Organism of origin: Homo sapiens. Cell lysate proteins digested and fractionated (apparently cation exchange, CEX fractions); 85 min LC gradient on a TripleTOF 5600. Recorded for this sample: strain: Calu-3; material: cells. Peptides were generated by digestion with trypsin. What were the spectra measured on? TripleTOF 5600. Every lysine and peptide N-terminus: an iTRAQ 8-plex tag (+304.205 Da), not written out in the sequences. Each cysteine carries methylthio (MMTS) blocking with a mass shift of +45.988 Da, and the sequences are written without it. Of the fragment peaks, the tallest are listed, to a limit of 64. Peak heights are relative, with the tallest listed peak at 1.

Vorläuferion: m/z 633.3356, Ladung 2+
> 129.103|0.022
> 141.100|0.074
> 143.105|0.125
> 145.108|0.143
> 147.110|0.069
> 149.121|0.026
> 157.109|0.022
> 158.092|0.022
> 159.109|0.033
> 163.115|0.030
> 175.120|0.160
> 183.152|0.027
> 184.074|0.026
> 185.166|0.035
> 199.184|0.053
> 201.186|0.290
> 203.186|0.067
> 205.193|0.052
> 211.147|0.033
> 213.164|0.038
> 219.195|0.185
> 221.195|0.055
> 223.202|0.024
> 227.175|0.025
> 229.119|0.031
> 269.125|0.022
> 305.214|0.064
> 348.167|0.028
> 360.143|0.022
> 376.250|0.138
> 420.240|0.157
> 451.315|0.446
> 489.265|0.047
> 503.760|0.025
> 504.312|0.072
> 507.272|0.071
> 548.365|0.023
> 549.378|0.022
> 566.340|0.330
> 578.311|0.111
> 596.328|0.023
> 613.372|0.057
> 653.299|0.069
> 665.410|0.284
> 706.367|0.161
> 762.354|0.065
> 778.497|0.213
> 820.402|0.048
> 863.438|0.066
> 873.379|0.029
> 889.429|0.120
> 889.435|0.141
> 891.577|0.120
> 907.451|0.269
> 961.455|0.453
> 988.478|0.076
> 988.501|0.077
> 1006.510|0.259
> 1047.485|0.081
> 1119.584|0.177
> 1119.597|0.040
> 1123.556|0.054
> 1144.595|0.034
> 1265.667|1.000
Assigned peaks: 175.120 = y1 +R | 613.372 = y5 | 762.354 = y6 +C | 376.250 = b1 +A | 504.312 = b2 +Q | 653.299 = b3 +C | 863.438 = b5 +PI | 157.109 = y1-H2O | 158.092 = y1-NH3 | 873.379 = y7-NH3 | 1265.667 = precursor | 305.214 = tag ion
Call: AQCPIVER
Match confidence: 0.90
Chemical formula: C46[13C]7H92N15[15N]O15S2
Calculated mass: 1264.6575 Da
Precursor mass error: -0.6 ppm
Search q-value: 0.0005
Taxon: Homo sapiens